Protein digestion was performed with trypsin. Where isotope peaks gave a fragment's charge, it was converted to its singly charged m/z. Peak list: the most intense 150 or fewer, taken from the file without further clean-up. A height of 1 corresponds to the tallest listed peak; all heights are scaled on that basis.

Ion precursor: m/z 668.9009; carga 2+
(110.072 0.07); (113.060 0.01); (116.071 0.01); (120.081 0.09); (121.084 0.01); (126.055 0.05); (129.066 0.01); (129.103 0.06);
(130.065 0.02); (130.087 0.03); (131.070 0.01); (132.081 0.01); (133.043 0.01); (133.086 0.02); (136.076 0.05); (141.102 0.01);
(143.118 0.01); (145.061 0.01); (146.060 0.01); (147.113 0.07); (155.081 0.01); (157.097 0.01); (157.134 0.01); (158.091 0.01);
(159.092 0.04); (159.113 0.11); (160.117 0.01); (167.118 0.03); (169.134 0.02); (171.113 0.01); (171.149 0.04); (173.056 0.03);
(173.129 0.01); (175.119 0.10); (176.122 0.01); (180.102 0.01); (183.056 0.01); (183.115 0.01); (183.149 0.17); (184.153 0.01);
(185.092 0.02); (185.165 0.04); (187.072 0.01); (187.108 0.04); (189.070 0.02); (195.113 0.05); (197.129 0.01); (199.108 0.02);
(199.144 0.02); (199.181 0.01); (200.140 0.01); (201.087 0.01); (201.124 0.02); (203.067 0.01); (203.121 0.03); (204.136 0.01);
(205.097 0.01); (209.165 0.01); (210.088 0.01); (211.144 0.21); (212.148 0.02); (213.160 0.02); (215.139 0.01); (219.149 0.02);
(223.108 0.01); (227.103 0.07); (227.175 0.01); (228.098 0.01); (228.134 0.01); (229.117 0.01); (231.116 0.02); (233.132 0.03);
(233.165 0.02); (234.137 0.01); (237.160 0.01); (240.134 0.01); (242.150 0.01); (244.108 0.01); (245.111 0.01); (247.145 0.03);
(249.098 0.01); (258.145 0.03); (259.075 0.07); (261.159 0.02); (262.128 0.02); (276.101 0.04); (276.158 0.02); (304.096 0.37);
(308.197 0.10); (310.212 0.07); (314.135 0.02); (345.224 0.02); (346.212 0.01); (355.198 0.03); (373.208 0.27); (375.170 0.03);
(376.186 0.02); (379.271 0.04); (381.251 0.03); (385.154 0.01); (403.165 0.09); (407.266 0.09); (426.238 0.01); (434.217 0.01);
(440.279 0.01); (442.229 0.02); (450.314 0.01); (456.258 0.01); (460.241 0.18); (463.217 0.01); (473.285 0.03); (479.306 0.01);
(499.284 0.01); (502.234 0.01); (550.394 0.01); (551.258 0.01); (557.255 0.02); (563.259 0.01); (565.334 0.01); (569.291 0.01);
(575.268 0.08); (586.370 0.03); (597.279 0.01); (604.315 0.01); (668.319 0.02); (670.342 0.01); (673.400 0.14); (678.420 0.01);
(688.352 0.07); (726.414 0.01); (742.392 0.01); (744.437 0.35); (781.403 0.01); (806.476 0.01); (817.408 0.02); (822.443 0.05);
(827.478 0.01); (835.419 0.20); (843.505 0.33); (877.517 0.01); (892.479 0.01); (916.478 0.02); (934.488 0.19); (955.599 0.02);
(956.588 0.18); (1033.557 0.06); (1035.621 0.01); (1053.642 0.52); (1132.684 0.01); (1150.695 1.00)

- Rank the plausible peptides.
  SVPPLVASLQAVR
Match confidence: 0.99

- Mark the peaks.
  175.119 is y1; 345.224 is y3; 473.285 is y4; 586.370 is y5; 673.400 is y6; 744.437 is y7; 843.505 is y8; 956.588 is y9; 1053.642 is y10; 1150.695 is y11; 187.108 is b2; 158.091 is y1-NH3; 456.258 is y4-NH3; 1132.684 is y11-H2O; 159.113 is a2; 143.118 is internal VA-CO; 167.118 is internal PP-CO; 169.134 is internal VP-CO; 171.113 is internal VA; 173.129 is internal SL-CO; 183.149 is internal PL-CO; 185.165 is internal LV-CO; 195.113 is internal PP; 197.129 is internal VP; 201.124 is internal SL; 211.144 is internal PL; 213.160 is internal LV; 240.134 is internal VAS-H2O; 242.150 is internal LQ; 258.145 is internal VAS; 308.197 is internal PPL; 310.212 is internal PLV; 381.251 is internal PLVA; 407.266 is internal VPPL; 565.334 is internal PPLVAS; 160.117 is a2 M+1; 176.122 is y1 M+1; 184.153 is internal PL-CO M+1; 212.148 is internal PL M+1

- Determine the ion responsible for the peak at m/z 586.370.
  m/z 586.370 is identified as y5, representing the last 5 residues (LQAVR), charge 1+.